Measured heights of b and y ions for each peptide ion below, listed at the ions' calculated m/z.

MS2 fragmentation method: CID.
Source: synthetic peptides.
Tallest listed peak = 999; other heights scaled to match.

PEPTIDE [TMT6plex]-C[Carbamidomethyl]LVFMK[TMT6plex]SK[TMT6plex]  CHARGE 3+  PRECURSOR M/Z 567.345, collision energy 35
188.6415 (50) <y1++>; 376.2757 (280) <y1>; 390.2009 (390) <b1>; 410.7865 (180) <y3++>; 463.3078 (330) <y2>; 476.3067 (230) <y4++>
503.2849 (480) <b2>; 549.8409 (739) <y5++>; 599.3751 (719) <y6++>; 602.3533 (350) <b3>; 619.3637 (310) <b6++>; 655.9172 (999) <y7++>
662.8797 (110) <b7++>; 749.4218 (190) <b4>; 820.5657 (60) <y3>; 880.4622 (80) <b5>; 951.6061 (70) <y4>; 1098.6746 (80) <y5>
1197.7429 (20) <y6>

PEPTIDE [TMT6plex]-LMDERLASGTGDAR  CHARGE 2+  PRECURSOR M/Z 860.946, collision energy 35
246.1561 (166) <y2>; 343.2543 (71) <b1>; 474.2948 (59) <b2>; 502.2676 (36) <y10++>; 519.2521 (12) <y5>; 529.7969 (36) <b7++>
566.7889 (131) <y11++>; 573.3129 (71) <b8++>; 576.2736 (36) <y6>; 589.3217 (630) <b3>; 601.8237 (36) <b9++>; 624.3024 (36) <y12++>
652.3475 (12) <b10++>; 663.3057 (36) <y7>; 680.8583 (24) <b11++>; 689.8226 (59) <y13++>; 718.3643 (131) <b4>; 734.3428 (59) <y8>
738.3717 (166) <b12++>; 773.8903 (119) <b13++>; 874.4654 (24) <b5>; 987.5494 (48) <b6>; 1003.5280 (71) <y10>; 1058.5865 (24) <b7>
1132.5706 (262) <y11>; 1145.6187 (24) <b8>; 1202.6400 (24) <b9>; 1360.7092 (24) <b11>; 1378.6379 (48) <y13>; 1475.7362 (999) <b12>
1546.7733 (71) <b13>

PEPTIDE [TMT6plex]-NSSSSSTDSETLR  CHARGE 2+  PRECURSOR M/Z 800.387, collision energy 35
344.2131 (80) <b1>; 389.2507 (100) <y3>; 431.2452 (70) <b2>; 518.2772 (70) <b3>; 541.7516 (20) <y10++>; 605.3092 (999) <b4>
692.3412 (70) <b5>; 720.3522 (60) <y6>; 779.3733 (160) <b6>; 821.4000 (30) <y7>; 880.4210 (40) <b7>; 908.4319 (40) <y8>
995.4479 (949) <b8>; 1082.4800 (110) <b9>; 1169.5281 (90) <y11>; 1211.5225 (150) <b10>; 1256.5601 (130) <y12>; 1312.5702 (50) <b11>
1425.6543 (70) <b12>

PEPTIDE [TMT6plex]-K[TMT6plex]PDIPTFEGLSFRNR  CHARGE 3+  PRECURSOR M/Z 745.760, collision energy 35
289.1619 (11) <y2>; 294.2177 (32) <b1++>; 400.2575 (644) <b3++>; 425.2381 (247) <y7++>; 445.2630 (11) <y3>; 456.7996 (64) <b4++>
489.7594 (32) <y8++>; 505.3260 (43) <b5++>; 555.8498 (43) <b6++>; 563.2936 (32) <y9++>; 587.4281 (290) <b1>; 592.3314 (32) <y4>
613.8174 (32) <y10++>; 629.3840 (43) <b7++>; 662.3439 (193) <y11++>; 679.3634 (75) <y5>; 684.4809 (32) <b2>; 693.9053 (591) <b8++>
718.8859 (999) <y12++>; 722.4160 (140) <b9++>; 776.3994 (21) <y13++>; 778.9581 (54) <b10++>; 792.4475 (21) <y6>; 799.5078 (849) <b3>
822.4741 (64) <b11++>; 824.9257 (290) <y14++>; 849.4689 (54) <y7>; 896.0083 (21) <b12++>; 912.5919 (86) <b4>; 974.0588 (43) <b13++>
978.5115 (11) <y8>; 1009.6447 (32) <b5>; 1031.0803 (333) <b14++>; 1323.6804 (21) <y11>; 1386.8033 (64) <b8>; 1436.7645 (75) <y12>

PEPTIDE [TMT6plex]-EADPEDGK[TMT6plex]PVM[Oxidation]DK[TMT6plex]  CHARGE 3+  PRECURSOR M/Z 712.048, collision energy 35
359.2128 (61) <b1>; 376.2757 (212) <y1>; 545.2769 (908) <b3>; 624.8729 (636) <y7++>; 650.8429 (242) <b8++>; 682.3864 (61) <y8++>
771.3722 (61) <b5>; 795.4341 (999) <y10++>; 834.4592 (121) <y5>; 879.9346 (182) <b12++>; 886.3992 (424) <b6>; 888.4661 (61) <y12++>
943.4206 (30) <b7>

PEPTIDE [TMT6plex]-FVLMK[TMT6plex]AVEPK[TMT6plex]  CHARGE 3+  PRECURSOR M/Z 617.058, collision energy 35
376.2757 (110) <y1>; 377.2386 (160) <b1>; 473.3285 (859) <y2>; 476.3070 (140) <b2>; 539.3484 (500) <b5++>; 565.3709 (170) <y6++>
574.8669 (559) <b6++>; 589.3911 (140) <b3>; 602.3711 (160) <y3>; 624.4011 (270) <b7++>; 630.8911 (140) <y7++>; 687.4332 (260) <y8++>
688.9224 (999) <b8++>; 701.4395 (140) <y4>; 720.4316 (70) <b4>; 737.4488 (350) <b9++>; 772.4766 (150) <y5>; 1077.6895 (20) <b5>
1148.7266 (20) <b6>; 1247.7950 (20) <b7>; 1376.8376 (60) <b8>

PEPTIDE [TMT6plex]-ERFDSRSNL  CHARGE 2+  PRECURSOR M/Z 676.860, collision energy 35
359.2128 (30) <b1>; 389.2083 (30) <b4++>; 489.2780 (70) <y4>; 497.7569 (90) <y8++>; 510.7748 (90) <b6++>; 515.3139 (40) <b2>
554.2908 (20) <b7++>; 576.3100 (989) <y5>; 611.3123 (450) <b8++>; 662.3823 (40) <b3>; 691.3369 (10) <y6>; 777.4092 (999) <b4>
838.4053 (30) <y7>; 994.5065 (20) <y8>

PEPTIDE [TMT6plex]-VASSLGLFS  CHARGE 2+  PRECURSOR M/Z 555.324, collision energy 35
253.1183 (378) <y2>; 329.2386 (54) <b1>; 400.2757 (108) <b2>; 423.2238 (54) <y4>; 487.3078 (54) <b3>; 536.3079 (189) <y5>
574.3398 (27) <b4>; 687.4238 (81) <b5>; 744.4453 (108) <b6>; 857.5294 (999) <b7>

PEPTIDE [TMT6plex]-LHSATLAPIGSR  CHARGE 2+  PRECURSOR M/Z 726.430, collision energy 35
319.1725 (40) <y3>; 343.2543 (529) <b1>; 426.7607 (30) <b6++>; 432.2565 (10) <y4>; 462.2792 (80) <b7++>; 480.3132 (310) <b2>
510.8056 (30) <b8++>; 529.3093 (350) <y5>; 555.3067 (140) <y11++>; 567.3452 (200) <b3>; 600.3464 (280) <y6>; 638.3823 (190) <b4>
639.3744 (60) <b11++>; 713.4304 (140) <y7>; 739.4300 (140) <b5>; 814.4781 (320) <y8>; 852.5141 (260) <b6>; 885.5153 (390) <y9>
923.5512 (609) <b7>; 972.5472 (779) <y10>; 1020.6039 (10) <b8>; 1109.6062 (999) <y11>; 1133.6880 (50) <b9>; 1190.7095 (10) <b10>
1277.7415 (50) <b11>

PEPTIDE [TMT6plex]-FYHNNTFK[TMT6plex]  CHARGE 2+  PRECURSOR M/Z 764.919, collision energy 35
376.2757 (658) <y1>; 377.2386 (804) <b1>; 495.2719 (97) <y6++>; 523.3442 (439) <y2>; 540.3019 (682) <b2>; 577.2850 (146) <b7++>
624.3918 (390) <y3>; 677.3608 (658) <b3>; 738.4348 (634) <y4>; 791.4038 (292) <b4>; 852.4777 (950) <y5>; 905.4467 (244) <b5>
989.5366 (999) <y6>; 1006.4944 (195) <b6>; 1152.6000 (658) <y7>; 1153.5629 (487) <b7>

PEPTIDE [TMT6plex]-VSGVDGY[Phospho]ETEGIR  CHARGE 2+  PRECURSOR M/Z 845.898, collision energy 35
288.2030 (10) <y2>; 329.2386 (150) <b1>; 345.2245 (170) <y3>; 416.2707 (90) <b2>; 473.2921 (130) <b3>; 474.2671 (40) <y4>
572.3605 (160) <b4>; 575.3148 (120) <y5>; 681.7823 (10) <y12++>; 687.3875 (999) <b5>; 704.3574 (20) <y6>; 744.4089 (20) <b6>
947.3870 (20) <y7>; 987.4386 (80) <b7>; 1004.4084 (969) <y8>; 1116.4812 (120) <b8>; 1119.4354 (170) <y9>; 1217.5288 (20) <b9>
1218.5038 (40) <y10>; 1275.5253 (100) <y11>; 1346.5714 (170) <b10>; 1362.5574 (200) <y12>; 1403.5929 (50) <b11>; 1516.6770 (90) <b12>

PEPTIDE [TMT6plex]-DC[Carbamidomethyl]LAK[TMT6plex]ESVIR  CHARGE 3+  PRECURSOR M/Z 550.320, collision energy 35
175.1190 (120) <y1>; 288.2030 (20) <y2>; 345.1971 (190) <b1>; 387.2714 (20) <y3>; 474.3035 (280) <y4>; 480.8056 (50) <y6++>
505.2278 (80) <b2>; 516.3242 (100) <y7++>; 523.8071 (190) <b5++>; 572.8662 (50) <y8++>; 588.3284 (549) <b6++>; 603.3461 (30) <y5>
618.3119 (60) <b3>; 631.8444 (340) <b7++>; 652.8815 (509) <y9++>; 681.3786 (999) <b8++>; 689.3490 (20) <b4>; 737.9207 (859) <b9++>

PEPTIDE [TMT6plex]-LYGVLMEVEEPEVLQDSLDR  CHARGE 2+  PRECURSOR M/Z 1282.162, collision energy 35
490.2620 (265) <y4>; 506.3176 (82) <b2>; 563.3391 (122) <b3>; 586.3013 (41) <y10++>; 605.2889 (82) <y5>; 650.8226 (41) <y11++>
662.4075 (204) <b4>; 715.3439 (41) <y12++>; 733.3475 (61) <y6>; 764.8781 (61) <y13++>; 775.4915 (306) <b5>; 829.3994 (20) <y14++>
846.4316 (122) <y7>; 894.9197 (61) <y15++>; 906.5320 (204) <b6>; 945.5000 (163) <y8>; 951.4617 (82) <y16++>; 1000.9959 (82) <y17++>
1029.5066 (61) <y18++>; 1035.5746 (428) <b7>; 1074.5426 (122) <y9>; 1111.0383 (204) <y19++>; 1134.6431 (469) <b8>; 1171.5953 (836) <y10>
1263.6857 (999) <b9>; 1300.6379 (245) <y11>; 1392.7283 (571) <b10>; 1429.6805 (285) <y12>; 1489.7810 (41) <b11>; 1528.7489 (285) <y13>
1618.8236 (82) <b12>; 1657.7915 (184) <y14>; 1717.8920 (41) <b13>; 1788.8320 (204) <y15>; 1830.9761 (41) <b14>; 1901.9161 (143) <y16>
1959.0347 (41) <b15>